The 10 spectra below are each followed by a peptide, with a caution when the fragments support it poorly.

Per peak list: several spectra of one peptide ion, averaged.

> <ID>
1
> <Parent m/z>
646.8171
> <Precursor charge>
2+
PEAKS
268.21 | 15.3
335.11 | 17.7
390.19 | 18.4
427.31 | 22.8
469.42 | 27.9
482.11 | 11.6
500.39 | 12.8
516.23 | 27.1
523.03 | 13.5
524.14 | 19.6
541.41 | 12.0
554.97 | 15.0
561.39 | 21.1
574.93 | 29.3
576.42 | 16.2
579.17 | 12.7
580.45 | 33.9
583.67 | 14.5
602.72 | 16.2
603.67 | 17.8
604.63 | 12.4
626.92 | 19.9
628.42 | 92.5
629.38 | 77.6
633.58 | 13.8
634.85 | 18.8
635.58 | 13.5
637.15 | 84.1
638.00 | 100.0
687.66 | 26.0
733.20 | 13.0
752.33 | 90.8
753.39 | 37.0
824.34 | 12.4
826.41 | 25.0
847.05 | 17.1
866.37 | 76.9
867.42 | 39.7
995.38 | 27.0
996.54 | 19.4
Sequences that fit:
1) SPIENPGEFFR (confidence 99%)
Peak labels:
ion	m/z
y(3)	469.42
y(6)	752.33
y(7)	866.37
y(8)	995.38
y(9)++	554.97
b(4)	427.31
b(5)	541.41
b(8)	824.34
b(5)-NH3	524.14
parent-H2O++	638.00
y(6) 13C	753.39
y(7) 13C	867.42
y(8) 13C	996.54

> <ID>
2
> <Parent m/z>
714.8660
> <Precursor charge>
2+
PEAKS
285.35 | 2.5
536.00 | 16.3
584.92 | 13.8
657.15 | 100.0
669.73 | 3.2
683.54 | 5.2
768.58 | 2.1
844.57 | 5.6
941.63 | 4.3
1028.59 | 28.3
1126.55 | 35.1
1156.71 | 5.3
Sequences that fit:
1) FLNIDS(ph)KIDKR (confidence 90%)
Peak labels:
ion	m/z
y(7)	941.63
y(9)++	584.92
b(9)	1126.55
y(2)-H2O	285.35
y(9)-H3PO4++	536.00
b(9)-H3PO4	1028.59
b(10)-H3PO4	1156.71

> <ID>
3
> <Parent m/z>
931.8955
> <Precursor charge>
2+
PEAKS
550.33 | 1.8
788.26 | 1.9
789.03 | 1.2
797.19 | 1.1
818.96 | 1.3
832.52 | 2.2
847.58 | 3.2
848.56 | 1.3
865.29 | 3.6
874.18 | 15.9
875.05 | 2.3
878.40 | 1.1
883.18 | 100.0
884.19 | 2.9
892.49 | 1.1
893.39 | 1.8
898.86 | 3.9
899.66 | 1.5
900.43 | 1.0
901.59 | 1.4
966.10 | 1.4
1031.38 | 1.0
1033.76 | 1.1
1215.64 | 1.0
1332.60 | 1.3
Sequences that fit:
1) TAQDDNSSVLS(ph)DGKSMK (confidence 50%)
2) TAQDDNSS(ph)VLSDGKSMK (confidence 20%)
3) TAQDDNS(ph)SVLSDGKSMK (confidence 10%)
4) TAQDDNSSVLSDGKS(ph)MK (confidence 5%)
Peak labels for the first candidate:
ion	m/z
y(5)	550.33
y(8)-H3PO4	847.58
b(12)-H3PO4	1215.64
parent-H3PO4++	883.18
y(8)-H3PO4 13C	848.56

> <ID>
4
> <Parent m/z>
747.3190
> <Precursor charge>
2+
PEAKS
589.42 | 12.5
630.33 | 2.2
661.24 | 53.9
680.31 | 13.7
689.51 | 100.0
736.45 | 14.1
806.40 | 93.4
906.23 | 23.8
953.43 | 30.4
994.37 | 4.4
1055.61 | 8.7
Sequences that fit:
1) (ac)-S(ph)TETFAFNADIR (confidence 50%)
2) (ac)-ST(ph)ETFAFNADIR (confidence 30%)
3) (ac)-STET(ph)FAFNADIR (confidence 10%)
Peak labels for the first candidate:
ion	m/z
y(7)	806.40
y(8)	953.43
b(7)	906.23
b(6)-H3PO4	661.24

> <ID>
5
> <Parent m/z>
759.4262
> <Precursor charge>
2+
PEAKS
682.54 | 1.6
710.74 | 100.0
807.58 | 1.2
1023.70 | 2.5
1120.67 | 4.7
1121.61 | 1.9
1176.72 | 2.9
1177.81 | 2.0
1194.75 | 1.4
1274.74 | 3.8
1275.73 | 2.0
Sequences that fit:
1) VAVKPKDS(ph)KQLPK (confidence 90%)
Peak labels:
ion	m/z
y(8)	1023.70
y(9)	1120.67
b(11)	1274.74
y(6)-H3PO4	682.54
b(8)-H3PO4	807.58
b(11)-H3PO4	1176.72
parent-H3PO4++	710.74
y(9) 13C	1121.61
b(11)-H3PO4 13C	1177.81
b(11) 13C	1275.73

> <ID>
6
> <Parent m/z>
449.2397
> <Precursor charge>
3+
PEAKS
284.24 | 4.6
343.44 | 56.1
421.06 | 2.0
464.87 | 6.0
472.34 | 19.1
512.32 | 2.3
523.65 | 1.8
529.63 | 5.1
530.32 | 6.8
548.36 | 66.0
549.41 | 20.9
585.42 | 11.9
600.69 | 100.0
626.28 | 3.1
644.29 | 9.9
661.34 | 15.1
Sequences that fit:
1) KQSDAMHFLLR (confidence 90%)
Peak labels:
ion	m/z
y(4)	548.36
y(5)++	343.44
b(6)	661.34
b(5)-H2O	512.32
b(6)-NH3	644.29
y(4) 13C	549.41

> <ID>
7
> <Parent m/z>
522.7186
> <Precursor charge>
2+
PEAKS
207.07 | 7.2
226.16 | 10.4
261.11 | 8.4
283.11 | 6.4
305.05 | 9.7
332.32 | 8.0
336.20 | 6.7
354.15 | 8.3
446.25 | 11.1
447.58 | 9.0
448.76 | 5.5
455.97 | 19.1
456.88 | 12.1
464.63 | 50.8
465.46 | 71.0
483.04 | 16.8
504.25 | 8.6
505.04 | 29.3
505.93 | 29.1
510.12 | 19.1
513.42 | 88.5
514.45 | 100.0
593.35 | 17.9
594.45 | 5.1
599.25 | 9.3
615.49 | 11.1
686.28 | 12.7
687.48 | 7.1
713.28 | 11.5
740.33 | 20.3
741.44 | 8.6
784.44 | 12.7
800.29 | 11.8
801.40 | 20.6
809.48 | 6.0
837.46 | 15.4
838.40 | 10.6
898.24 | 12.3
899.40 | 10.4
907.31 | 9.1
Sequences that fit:
1) HS(ph)FFNANK (confidence 99%)
Peak labels:
ion	m/z
y(2)	261.11
y(3)	332.32
y(4)	446.25
y(5)	593.35
y(6)	740.33
y(7)	907.31
b(2)	305.05
b(4)	599.25
b(5)	713.28
b(6)	784.44
b(7)	898.24
y(7)-H3PO4	809.48
b(2)-H3PO4	207.07
b(3)-H3PO4	354.15
b(6)-H3PO4	686.28
b(7)-H3PO4	800.29
parent-H2O++	513.42
y(5) 13C	594.45
b(6)-H3PO4 13C	687.48
y(6) 13C	741.44

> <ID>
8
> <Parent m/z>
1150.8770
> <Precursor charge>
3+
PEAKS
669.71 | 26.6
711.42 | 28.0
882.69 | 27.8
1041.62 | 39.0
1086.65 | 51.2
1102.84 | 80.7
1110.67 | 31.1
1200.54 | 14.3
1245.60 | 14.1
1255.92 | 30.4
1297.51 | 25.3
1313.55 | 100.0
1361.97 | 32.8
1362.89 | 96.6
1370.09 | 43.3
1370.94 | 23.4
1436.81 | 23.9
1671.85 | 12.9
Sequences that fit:
1) LLC(cam)NNIDENNLFDINNVNLS(ph)PTLRS(ph)FIK (confidence 50%)
2) LLC(cam)NNIDENNLFDINNVNLS(ph)PT(ph)LRSFIK (confidence 35%)
3) LLC(cam)NNIDENNLFDINNVNLSPT(ph)LRS(ph)FIK (confidence 5%)
Peak labels for the first candidate:
ion	m/z
y(8)	1041.62
y(22)++	1361.97
b(9)	1086.65
b(10)	1200.54
b(11)	1313.55
y(9)-H3PO4	1110.67
y(11)-H3PO4++	669.71
y(12)-H3PO4	1436.81
y(23)-H3PO4++	1370.09
b(6)-NH3	711.42
b(14)-NH3	1671.85
b(22)-H3PO4++ or y(21)-H3PO4++	1255.92

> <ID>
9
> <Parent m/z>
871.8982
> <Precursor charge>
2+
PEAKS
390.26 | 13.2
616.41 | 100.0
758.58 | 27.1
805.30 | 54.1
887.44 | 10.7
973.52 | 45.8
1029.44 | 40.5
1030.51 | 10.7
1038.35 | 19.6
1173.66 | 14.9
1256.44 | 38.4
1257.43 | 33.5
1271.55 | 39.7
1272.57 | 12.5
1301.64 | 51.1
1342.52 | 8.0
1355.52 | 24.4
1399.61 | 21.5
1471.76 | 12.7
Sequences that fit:
1) NSAAGAS(ph)MQSAANITLR (confidence 50%)
2) NSAAGASMQS(ph)AANITLR (confidence 35%)
Peak labels for the first candidate:
ion	m/z
y(5)	616.41
y(7)	758.58
y(9)	973.52
y(11)	1271.55
y(12)	1342.52
y(13)	1399.61
y(11)-H3PO4	1173.66
y(13)-H3PO4	1301.64
b(10)-H3PO4	887.44
b(11)-H2O	1038.35
b(12)-H3PO4	1029.44
b(14)-H3PO4	1256.44
b(12)-H3PO4 13C	1030.51
b(14)-H3PO4 13C	1257.43
y(11) 13C	1272.57

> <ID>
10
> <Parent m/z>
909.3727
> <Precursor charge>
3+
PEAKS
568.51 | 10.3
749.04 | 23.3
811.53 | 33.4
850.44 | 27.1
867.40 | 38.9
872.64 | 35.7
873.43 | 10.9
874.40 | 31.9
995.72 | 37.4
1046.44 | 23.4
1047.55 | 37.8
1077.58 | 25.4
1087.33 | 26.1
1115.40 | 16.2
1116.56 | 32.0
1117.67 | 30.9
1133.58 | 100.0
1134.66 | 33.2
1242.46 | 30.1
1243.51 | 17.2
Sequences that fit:
1) NET(ph)MDFFNDGAASISNDQNNSINK (confidence 30%)
2) NETMDFFNDGAAS(ph)ISNDQNNSINK (confidence 20%)
3) NETMDFFNDGAASIS(ph)NDQNNSINK (confidence 5%)
Peak labels for the first candidate:
ion	m/z
y(9)	1046.44
y(22)++	1242.46
y(10)-H2O	1115.40
b(7)-H3PO4	867.40
y(10) or b(20)++	1133.58

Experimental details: The sample originates from Plasmodium falciparum. Peptides were fragmented with CID. Fragment masses are of low resolution, good to about 0.5 m/z.